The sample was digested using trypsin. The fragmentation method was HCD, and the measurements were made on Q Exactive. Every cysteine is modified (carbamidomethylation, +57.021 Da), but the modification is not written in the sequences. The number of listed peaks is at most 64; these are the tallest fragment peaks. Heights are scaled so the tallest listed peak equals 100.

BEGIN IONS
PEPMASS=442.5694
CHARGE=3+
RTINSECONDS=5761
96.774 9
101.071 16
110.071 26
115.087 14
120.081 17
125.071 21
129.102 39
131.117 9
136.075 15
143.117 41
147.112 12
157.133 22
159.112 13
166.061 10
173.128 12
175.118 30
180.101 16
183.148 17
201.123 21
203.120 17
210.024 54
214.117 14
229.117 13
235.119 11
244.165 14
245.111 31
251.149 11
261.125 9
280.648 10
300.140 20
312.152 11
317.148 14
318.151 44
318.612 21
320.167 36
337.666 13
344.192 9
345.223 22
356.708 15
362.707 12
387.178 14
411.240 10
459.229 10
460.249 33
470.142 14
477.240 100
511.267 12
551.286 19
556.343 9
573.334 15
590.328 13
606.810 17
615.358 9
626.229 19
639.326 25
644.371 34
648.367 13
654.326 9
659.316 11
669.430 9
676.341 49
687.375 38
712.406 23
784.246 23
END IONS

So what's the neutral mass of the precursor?
1324.686 Da, from (m/z − 1.00728) × 3.

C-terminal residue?
Arginine, symbol R.

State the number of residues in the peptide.
Peptide length = 12 residues.

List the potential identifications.
IM[Oxidation]IHQPLGGTSR 0.99

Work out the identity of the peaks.
175.118 is y1+; 477.240 is y5+; 590.328 is y6+; 687.375 is y7+; 344.192 is y7++; 606.810 is y11++; 261.125 is b2+; 511.267 is b4+; 639.326 is b5+; 320.167 is b5++; 459.229 is y5-H2O+; 101.071 is immonium Q; 110.071 is immonium H

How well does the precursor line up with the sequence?
From the calculated m/z, 442.5713, an error of -4.4 ppm follows.

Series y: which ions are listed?
y1, y5, y6, y7 and y11.

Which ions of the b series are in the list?
b2, b4 and b5.